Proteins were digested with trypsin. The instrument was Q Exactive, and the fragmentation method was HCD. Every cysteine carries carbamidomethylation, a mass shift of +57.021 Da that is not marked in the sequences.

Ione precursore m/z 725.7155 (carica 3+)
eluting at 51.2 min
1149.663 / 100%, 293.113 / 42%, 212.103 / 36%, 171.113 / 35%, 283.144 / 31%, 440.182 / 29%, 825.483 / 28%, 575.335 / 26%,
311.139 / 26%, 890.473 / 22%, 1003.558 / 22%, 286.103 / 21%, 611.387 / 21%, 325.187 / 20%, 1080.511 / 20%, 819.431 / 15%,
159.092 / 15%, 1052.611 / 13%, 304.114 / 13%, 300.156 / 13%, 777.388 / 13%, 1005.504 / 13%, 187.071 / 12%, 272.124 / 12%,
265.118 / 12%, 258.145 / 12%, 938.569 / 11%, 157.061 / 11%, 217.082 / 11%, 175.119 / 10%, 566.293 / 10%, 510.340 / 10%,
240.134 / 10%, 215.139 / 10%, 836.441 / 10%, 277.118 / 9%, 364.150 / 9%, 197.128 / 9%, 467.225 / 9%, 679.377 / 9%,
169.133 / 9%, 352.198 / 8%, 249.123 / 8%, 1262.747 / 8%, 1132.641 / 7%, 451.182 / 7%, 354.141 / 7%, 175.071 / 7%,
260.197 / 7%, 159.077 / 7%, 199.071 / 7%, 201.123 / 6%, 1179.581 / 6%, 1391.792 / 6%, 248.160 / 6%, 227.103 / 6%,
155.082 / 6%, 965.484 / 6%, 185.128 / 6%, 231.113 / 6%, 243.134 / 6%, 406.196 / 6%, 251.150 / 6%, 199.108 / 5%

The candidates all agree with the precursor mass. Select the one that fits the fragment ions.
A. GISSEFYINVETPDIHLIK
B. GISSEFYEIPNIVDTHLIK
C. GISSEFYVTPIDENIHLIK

B; GISSEFYEIPNIVDTHLIK.

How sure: 0.99
Peak annotations:
171.113: b2
240.134: b3-H2O
258.145: b3
260.197: y2
286.103: int SSE-H2O
304.114: int SSE
325.187: int IPN
352.198: int THL
354.141: int DTH
364.150: int SEF
406.196: int YEI
440.182: int EFY
451.182: int SSEF
467.225: int DTHL
510.340: y4
575.335: y10(2+)
611.387: y5
825.483: y7
938.569: y8
1052.611: y9
1132.641: y10-NH3
1149.663: y10
1262.747: y11
1391.792: y12